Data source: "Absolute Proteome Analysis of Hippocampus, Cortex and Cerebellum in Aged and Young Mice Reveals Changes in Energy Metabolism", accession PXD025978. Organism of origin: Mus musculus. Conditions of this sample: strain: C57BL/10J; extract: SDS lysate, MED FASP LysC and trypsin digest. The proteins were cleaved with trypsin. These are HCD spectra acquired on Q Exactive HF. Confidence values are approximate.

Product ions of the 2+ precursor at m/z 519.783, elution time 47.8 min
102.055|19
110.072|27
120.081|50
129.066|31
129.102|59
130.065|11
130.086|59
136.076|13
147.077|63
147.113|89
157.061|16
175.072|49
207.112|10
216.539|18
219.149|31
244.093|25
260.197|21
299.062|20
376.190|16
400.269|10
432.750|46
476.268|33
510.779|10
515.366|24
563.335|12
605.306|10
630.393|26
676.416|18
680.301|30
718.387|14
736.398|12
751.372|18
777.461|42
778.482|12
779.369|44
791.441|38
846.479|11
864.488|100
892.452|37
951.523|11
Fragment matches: 147.113 [y1 +K] | 260.197 [y2 +I] | 515.366 [y4 +RV] | 630.393 [y5 +D] | 777.461 [y6 +F] | 864.488 [y7 +S] | 432.750 [y7(2+)] | 951.523 [y8 +S] | 476.268 [y8(2+)] | 175.072 [b2 +SS] | 680.301 [b6] | 779.369 [b7 +V] | 892.452 [b8 +I] | 129.102 [y1-18] | 130.086 [y1-17] | 846.479 [y7-18] | 157.061 [b2-18] | 244.093 [b3-18] | 147.077 [a2] | 751.372 [a7] | 510.779 [precursor-18(2+)] | 120.081 [immonium F]
Candidate: SSSFDRVIK, 0.99
Modified residues: none
Chemical formula: C45H75N13O15
Monoisotopic mass: 1037.5506 Da
Bonds covered: 8 of 8
Protein: Mitochondrial carrier homolog 2 (Mtch2, Q791V5)
Taxon: Mus musculus
Order not shown by the fragments: none